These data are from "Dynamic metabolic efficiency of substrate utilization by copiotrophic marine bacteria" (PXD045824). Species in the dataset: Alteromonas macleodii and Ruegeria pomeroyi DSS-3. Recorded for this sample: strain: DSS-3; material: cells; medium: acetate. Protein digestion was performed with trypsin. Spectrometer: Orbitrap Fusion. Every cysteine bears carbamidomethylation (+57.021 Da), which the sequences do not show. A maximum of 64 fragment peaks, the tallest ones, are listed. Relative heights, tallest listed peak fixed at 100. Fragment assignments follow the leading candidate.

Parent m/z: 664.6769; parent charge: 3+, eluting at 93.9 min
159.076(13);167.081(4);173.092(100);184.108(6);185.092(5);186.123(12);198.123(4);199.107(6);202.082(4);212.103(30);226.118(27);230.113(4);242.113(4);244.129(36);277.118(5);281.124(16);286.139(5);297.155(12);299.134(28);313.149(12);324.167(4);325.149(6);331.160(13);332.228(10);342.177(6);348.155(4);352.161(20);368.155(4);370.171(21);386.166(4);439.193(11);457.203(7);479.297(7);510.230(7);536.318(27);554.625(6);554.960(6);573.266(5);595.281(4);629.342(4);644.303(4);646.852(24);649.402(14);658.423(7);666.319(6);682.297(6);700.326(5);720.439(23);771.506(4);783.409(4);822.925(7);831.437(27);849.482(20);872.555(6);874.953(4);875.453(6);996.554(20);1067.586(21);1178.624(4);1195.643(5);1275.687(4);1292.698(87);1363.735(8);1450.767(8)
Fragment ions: 159.076: internal AS, 167.081: internal SP-H2O, 173.092: b2, 184.108: internal PN-CO, 185.092: internal SP, 186.123: internal GK, 202.082: internal NS, 212.103: internal PN, 226.118: b3-H2O, 230.113: internal AAS, 244.129: b3, 277.118: internal FE, 281.124: internal SPN-H2O, 297.155: internal APQ, 299.134: internal SPN, 313.149: b4-H2O, 331.160: b4, 332.228: y3, 348.155: internal AFE, 370.171: internal ASPN, 386.166: internal SPNS, 479.297: y4, 536.318: y5, 573.266: internal PQAFE, 595.281: internal PNSAPQ, 644.303: internal PQAFEA, 646.852: y12²⁺, 649.402: y6, 700.326: b8, 720.439: y7, 822.925: y16-NH3²⁺, 831.437: y16²⁺, 849.482: y8, 874.953: y17²⁺, 875.453: y17²⁺ iso1, 996.554: y9, 1067.586: y10, 1178.624: y11-NH3, 1195.643: y11, 1292.698: y12, 1363.735: y13, 1450.767: y14
Best match: TAASPNSAPQAFEALGFGKK
Confidence: secure
Chemical formula: C89H138N24O28 | Calculated monoisotopic mass: 1991.0112 Da | Precursor mass error: -1.2 ppm | Bond coverage: 15 of 19 | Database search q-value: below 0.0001 | Protein match: Lipoprotein (SPO0346a, V5UYD5) | Taxon: Ruegeria pomeroyi | Neutral mass: 1991.009 Da | Stretches of unproven order: T1-A2, P5-N6, G18-K20